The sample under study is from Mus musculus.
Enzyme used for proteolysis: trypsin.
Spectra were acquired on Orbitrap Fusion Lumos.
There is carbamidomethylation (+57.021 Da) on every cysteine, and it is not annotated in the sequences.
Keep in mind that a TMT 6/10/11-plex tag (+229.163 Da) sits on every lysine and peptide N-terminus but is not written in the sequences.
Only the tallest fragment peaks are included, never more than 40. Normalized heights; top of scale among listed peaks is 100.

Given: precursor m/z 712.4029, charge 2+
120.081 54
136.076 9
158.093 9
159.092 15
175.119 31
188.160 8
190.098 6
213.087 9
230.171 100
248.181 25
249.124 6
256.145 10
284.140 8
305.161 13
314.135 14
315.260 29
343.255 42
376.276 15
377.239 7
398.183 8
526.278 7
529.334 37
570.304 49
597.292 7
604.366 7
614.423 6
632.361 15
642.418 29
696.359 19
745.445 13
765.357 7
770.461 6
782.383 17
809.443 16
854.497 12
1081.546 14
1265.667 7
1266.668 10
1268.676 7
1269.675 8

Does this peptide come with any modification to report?
No, nothing to report.

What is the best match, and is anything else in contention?
IWIPDTFFR, 0.90; LWIPDTFFR, 0.05

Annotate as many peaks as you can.
whole tag = 230.171, immonium F = 120.081, y4 = 570.304, b1 = 343.255, b2 = 529.334, y1 = 175.119, b3 = 642.418, a1 = 315.260, y6 = 782.383, immonium W = 159.092, int. PDT = 314.135, y8 = 1081.546, y2-NH3 = 305.161, b5 = 854.497, int. PD = 213.087, y1-NH3 = 158.093, y6-NH3 = 765.357, int. TF = 249.124, a3 = 614.423

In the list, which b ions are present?
b1, b2, b3 and b5.

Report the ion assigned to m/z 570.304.
The ion y4 gives the peak at m/z 570.304; it corresponds to the last 4 residues (TFFR), charge 1+.